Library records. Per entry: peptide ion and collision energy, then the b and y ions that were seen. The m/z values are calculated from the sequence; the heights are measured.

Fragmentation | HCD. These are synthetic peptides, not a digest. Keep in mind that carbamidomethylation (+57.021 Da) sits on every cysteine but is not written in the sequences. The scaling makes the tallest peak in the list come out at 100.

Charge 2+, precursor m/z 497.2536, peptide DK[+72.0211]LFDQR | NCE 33
-----
175.119;23 y1
303.178;100 y2
316.150;45 b2
339.682;1 y5++
418.204;13 y3
429.234;9 b3
439.740;1 y6++
565.273;51 y4
576.303;1 b4
678.357;83 y5
878.473;1 y6
-----

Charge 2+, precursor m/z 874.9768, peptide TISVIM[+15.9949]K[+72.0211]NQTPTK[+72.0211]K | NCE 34
-----
147.113;13 y1
215.139;43 b2
302.171;40 b3
347.229;33 y2
401.239;12 b4
448.277;10 y3
545.329;100 y4
618.319;5 y9++
646.377;33 y5
774.436;7 y6
888.479;28 y7
1088.595;36 y8
1235.630;36 y9
1348.714;21 y10
1447.782;9 y11
1534.815;6 y12
-----

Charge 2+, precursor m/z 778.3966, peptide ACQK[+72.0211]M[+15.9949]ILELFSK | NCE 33
-----
147.113;40 y1
234.145;100 y2
381.213;91 y3
494.297;80 y4
598.833;8 y9++
623.340;71 y5
662.863;4 y10++
736.424;74 y6
849.508;56 y7
996.543;60 y8
1196.660;41 y9
1324.718;19 y10
-----

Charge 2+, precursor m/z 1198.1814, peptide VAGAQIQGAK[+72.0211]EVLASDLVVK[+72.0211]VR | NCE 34
-----
171.113;5 b2
175.119;29 y1
228.134;18 b3
274.187;16 y2
299.171;28 b4
427.230;29 b5
474.303;32 y3
540.314;19 b6
573.372;30 y4
668.373;12 b7
672.440;14 y5
725.394;9 b8
785.524;51 y6
900.551;15 y7
987.583;47 y8
996.547;6 b10
1058.620;71 y9
1125.590;8 b11
1171.704;74 y10
1270.773;60 y11
1399.816;74 y12
1599.932;65 y13
1670.969;25 y14
1727.990;100 y15
1856.049;47 y16
1969.133;13 y17
-----

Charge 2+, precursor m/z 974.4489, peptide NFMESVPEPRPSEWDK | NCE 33
-----
147.113;7 y1
262.119;34 b2
262.140;4 y2
393.159;22 b3
507.754;3 y8++
522.202;9 b4
609.234;5 b5
620.801;8 y10++
708.302;3 b6
761.346;6 y6
1014.500;45 y8
1187.551;3 b10
1240.596;100 y10
1339.664;6 y11
1426.696;16 y12
1500.679;5 b13
1555.739;12 y13
1686.758;8 b14
1686.779;8 y14
-----

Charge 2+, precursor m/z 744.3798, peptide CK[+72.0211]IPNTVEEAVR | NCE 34
-----
175.119;7 y1
274.187;1 y2
345.224;3 y3
402.217;1 y7++
474.267;2 y4
507.750;1 b8++
507.764;3 y9++
603.310;2 y5
702.378;2 y6
803.426;2 y7
917.469;4 y8
1014.521;100 y9
1127.605;16 y10
-----

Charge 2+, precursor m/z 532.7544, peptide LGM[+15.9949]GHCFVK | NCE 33
-----
147.113;100 y1
171.113;41 b2
246.181;23 y2
318.148;14 b3
374.184;12 y6++
393.250;13 y3
476.212;39 y8++
747.361;34 y6
951.418;15 y8
-----

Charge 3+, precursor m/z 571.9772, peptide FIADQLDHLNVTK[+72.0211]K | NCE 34
-----
147.113;27 y1
261.160;27 b2
332.197;3 b3
347.229;34 y2
448.277;31 y3
456.269;9 y7++
513.783;6 y8++
547.345;9 y4
570.325;15 y9++
634.354;6 y10++
661.388;20 y5
691.867;21 y11++
727.386;100 y12++
774.472;19 y6
783.928;8 y13++
911.531;20 y7
1026.558;31 y8
1139.642;10 y9
-----

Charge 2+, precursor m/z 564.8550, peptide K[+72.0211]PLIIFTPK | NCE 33
-----
147.113;13 y1
244.166;100 y2
298.176;30 b2
345.213;24 y3
411.260;65 b3
443.276;1 b7++
464.797;36 y8++
492.282;18 y4
524.344;23 b4
605.366;42 y5
637.428;12 b5
718.450;53 y6
784.497;6 b6
831.534;49 y7
885.544;6 b7
928.587;89 y8
-----

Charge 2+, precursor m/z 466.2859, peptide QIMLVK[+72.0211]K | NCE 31
-----
147.113;34 y1
242.150;16 b2
280.194;8 y4++
345.715;11 y5++
347.229;100 y2
373.190;4 b3
402.257;1 y6++
446.297;89 y3
486.274;2 b4
559.381;69 y4
690.422;93 y5
785.459;1 b6
803.506;6 y6
-----

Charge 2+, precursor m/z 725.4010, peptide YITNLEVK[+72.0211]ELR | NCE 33
-----
175.119;38 y1
277.155;24 b2
288.203;19 y2
358.719;2 y5++
378.202;4 b3
417.246;8 y3
492.245;3 b4
605.329;2 b5
617.362;18 y4
716.430;30 y5
845.473;53 y6
958.557;24 y7
1072.600;29 y8
1173.647;100 y9
1286.731;3 y10
-----

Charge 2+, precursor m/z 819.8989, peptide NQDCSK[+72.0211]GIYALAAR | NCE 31
-----
175.119;17 y1
243.109;67 b2
246.156;26 y2
317.193;35 y3
358.136;21 b3
430.277;23 y4
501.314;42 y5
517.803;5 y9++
661.806;1 b11++
664.378;93 y6
698.848;3 y12++
762.877;1 y13++
777.462;16 y7
805.315;2 b6
834.483;97 y8
1034.599;100 y9
1121.631;56 y10
1464.679;1 b13
-----

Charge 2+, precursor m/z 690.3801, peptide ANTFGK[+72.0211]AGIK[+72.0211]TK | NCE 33
-----
147.113;18 y1
186.087;48 b2
248.160;24 y2
287.135;34 b3
434.203;2 b4
448.277;50 y3
473.782;3 y8++
491.225;5 b5
547.316;2 y9++
561.361;8 y4
618.382;53 y5
689.419;75 y6
691.341;16 b6
889.535;22 y7
946.557;100 y8
1093.625;42 y9
1194.673;15 y10
1233.647;5 b11
-----